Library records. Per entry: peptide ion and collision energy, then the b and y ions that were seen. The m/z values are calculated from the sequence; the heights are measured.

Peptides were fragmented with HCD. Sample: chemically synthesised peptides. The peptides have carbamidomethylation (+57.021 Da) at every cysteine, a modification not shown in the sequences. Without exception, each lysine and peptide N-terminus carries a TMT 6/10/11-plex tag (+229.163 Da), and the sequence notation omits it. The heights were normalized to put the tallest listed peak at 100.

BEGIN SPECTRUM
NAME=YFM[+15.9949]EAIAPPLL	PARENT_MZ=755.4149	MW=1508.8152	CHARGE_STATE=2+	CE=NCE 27
342.239[6] [y3]
439.292[100] [y4]
510.329[8] [y5]
816.380[2] [b4]
887.417[7] [b5]
1000.501[15] [b6]
1071.538[55] [b7]
END SPECTRUM

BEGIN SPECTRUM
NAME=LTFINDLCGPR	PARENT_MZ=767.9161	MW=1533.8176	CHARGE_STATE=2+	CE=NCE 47
175.119[34] [y1]
272.172[24] [y2]
329.193[27] [y3]
343.254[78] [b1]
444.302[71] [b2]
489.224[14] [y4]
591.370[68] [b3]
602.308[100] [y5]
704.454[20] [b4]
717.335[10] [y6]
818.497[10] [b5]
831.378[6] [y7]
933.524[35] [b6]
944.462[4] [y8]
1091.530[5] [y9]
1192.578[7] [y10]
END SPECTRUM

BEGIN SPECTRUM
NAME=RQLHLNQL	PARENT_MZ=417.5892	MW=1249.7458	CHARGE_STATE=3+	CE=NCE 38
132.102[9] [y1]
193.639[2] [b1 2+]
257.669[3] [b2 2+]
314.211[9] [b3 2+]
382.740[100] [b4 2+]
386.271[3] [b1]
439.282[17] [b5 2+]
496.304[31] [b6 2+]
514.330[2] [b2]
560.333[4] [b7 2+]
627.414[8] [b3]
764.473[6] [b4]
END SPECTRUM

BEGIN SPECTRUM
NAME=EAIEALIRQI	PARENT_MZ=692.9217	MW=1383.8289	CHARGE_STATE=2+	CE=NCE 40
359.213[46] [b1]
416.262[10] [y3]
430.250[47] [b2]
529.346[16] [y4]
543.334[28] [b3]
563.345[34] [b8 2+]
672.377[64] [b4]
713.467[37] [y6]
743.414[100] [b5]
842.509[17] [y7]
856.498[75] [b6]
955.594[11] [y8]
969.582[14] [b7]
1026.631[30] [y9]
END SPECTRUM

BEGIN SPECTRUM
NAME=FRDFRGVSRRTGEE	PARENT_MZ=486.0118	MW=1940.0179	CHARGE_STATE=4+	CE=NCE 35
148.060[3] [y1]
267.173[2] [b2 2+]
324.687[6] [b3 2+]
382.871[3] [y10 3+]
431.893[100] [y11 3+]
470.236[5] [y12 3+]
495.752[4] [y9 2+]
533.340[2] [b2]
591.273[1] [y5]
647.337[3] [y11 2+]
648.367[23] [b3]
END SPECTRUM

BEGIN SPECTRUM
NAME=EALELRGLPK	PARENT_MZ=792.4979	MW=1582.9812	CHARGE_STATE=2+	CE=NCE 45
359.213[60] [b1]
376.276[28] [y1]
430.250[69] [b2]
456.813[6] [y6 2+]
471.285[3] [b6 2+]
473.328[100] [y2]
543.334[54] [b3]
586.413[5] [y3]
643.434[14] [y4]
672.377[81] [b4]
785.461[23] [b5]
912.619[11] [y6]
941.562[9] [b6]
998.583[5] [b7]
1154.746[3] [y8]
1225.783[5] [y9]
END SPECTRUM